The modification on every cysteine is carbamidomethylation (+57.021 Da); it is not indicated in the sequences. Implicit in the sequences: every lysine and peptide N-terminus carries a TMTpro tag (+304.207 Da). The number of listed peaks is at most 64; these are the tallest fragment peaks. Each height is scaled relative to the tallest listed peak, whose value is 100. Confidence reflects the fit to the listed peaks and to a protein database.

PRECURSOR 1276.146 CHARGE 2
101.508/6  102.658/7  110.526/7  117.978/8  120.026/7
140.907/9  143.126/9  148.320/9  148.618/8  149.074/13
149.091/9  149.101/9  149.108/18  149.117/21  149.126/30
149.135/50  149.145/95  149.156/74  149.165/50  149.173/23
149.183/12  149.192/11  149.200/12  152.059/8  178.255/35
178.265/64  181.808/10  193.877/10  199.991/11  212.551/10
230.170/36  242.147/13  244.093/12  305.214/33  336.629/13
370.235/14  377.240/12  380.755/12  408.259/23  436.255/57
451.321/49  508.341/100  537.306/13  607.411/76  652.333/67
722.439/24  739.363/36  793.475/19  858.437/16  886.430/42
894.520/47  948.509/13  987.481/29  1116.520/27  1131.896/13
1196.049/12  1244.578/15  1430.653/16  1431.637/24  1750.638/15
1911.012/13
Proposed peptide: MTDSFTEQADQVTADVGK [confident, 99%]
PTMs: only the fixed ones
Formula: C96[13C]14H177N23[15N]4O39S
Source protein: Dihydropteridine reductase (Qdpr, Q8BVI4)
Taxon: Mus musculus
Precursor neutral mass: 2550.277 Da
Order not shown by the fragments: A9-D10, Q11-V12
Marked peaks: 244.093 is int DQ, 305.214 is intact tag, 408.259 is a1, 436.255 is b1, 451.321 is y1, 508.341 is y2, 537.306 is b2, 607.411 is y3, 652.333 is b3, 722.439 is y4, 739.363 is b4, 793.475 is y5, 858.437 is a5, 886.430 is b5, 894.520 is y6, 987.481 is b6, 1116.520 is b7, 1244.578 is b8, 1430.653 is b10

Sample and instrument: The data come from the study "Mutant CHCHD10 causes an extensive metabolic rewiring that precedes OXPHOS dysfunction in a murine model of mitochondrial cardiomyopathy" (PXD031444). The biological material was derived from Mus musculus. Recorded for this sample: material: heart. Protease: trypsin. The instrument was Orbitrap Fusion Lumos, and the fragmentation method was HCD.